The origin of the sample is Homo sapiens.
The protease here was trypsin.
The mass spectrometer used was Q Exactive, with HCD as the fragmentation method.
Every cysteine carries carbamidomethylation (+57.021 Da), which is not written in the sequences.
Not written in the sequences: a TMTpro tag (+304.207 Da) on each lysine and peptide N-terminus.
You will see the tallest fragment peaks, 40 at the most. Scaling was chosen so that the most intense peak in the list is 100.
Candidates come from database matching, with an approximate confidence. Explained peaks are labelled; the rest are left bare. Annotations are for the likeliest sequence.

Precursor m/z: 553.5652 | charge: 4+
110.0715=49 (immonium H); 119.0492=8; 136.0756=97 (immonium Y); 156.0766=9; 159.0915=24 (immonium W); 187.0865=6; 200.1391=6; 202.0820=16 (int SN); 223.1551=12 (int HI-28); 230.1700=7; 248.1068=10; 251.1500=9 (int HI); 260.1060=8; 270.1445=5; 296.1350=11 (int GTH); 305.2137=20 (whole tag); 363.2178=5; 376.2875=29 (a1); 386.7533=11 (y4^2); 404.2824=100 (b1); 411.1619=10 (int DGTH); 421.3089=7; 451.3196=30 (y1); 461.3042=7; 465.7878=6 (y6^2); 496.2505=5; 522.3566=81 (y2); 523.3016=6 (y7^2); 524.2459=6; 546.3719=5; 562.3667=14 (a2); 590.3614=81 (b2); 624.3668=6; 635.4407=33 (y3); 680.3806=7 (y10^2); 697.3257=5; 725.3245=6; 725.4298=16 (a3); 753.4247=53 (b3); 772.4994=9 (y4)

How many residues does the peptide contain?
Peptide length = 14 residues.

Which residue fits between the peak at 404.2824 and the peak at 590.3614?
The difference is 186.0790, which corresponds to tryptophan (W), residue mass 186.0793.

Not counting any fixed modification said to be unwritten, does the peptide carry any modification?
No.

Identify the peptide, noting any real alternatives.
VWYVSNIDGTHIAK (prob. 0.99)